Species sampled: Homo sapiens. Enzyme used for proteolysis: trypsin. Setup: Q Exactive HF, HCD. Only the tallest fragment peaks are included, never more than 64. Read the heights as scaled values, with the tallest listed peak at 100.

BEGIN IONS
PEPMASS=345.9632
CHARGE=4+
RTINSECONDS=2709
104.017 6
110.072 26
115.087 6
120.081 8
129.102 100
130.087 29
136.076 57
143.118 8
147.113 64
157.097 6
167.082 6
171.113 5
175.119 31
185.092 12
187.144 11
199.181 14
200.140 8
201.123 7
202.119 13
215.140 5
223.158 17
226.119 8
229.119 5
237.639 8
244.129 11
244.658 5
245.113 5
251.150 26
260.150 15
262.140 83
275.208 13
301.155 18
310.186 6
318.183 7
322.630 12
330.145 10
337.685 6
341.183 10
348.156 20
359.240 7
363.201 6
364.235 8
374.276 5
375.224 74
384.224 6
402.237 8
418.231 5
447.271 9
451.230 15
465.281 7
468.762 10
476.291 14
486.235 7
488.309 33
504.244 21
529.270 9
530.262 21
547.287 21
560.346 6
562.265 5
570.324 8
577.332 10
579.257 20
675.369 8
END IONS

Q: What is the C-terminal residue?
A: K, lysine.

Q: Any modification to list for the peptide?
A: No, there is none to report.

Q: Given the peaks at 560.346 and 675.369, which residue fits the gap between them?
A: Delta = 115.023; match: aspartate (D) (residue mass 115.027).

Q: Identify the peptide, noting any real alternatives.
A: HLLTLKDDAVKK (confident, 99%)

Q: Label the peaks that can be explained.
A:
* 110.07 = imm. H
* 129.10 = y(1)-H2O
* 130.09 = y(1)-NH3
* 147.11 = y(1)
* 223.16 = y(4)^2
* 251.15 = b(2)
* 275.21 = y(2)
* 364.24 = b(3)
* 374.28 = y(3)
* 402.24 = y(7)^2
* 447.27 = b(4)-H2O
* 465.28 = b(4)
* 468.76 = b(8)^2
* 560.35 = y(5)
* 675.37 = y(6)

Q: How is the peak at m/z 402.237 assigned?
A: That's y(7)^2 at m/z 402.237, in other words the last 7 residues (KDDAVKK), charge 2+.

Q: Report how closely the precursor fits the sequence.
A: With a calculated m/z of 345.9607, the error comes to +7.3 ppm.

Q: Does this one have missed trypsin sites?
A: Missed sites: 2, after K6 and K11.

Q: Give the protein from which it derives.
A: Something about silencing protein 10 (UTP3, Q9NQZ2), residues 324 to 335.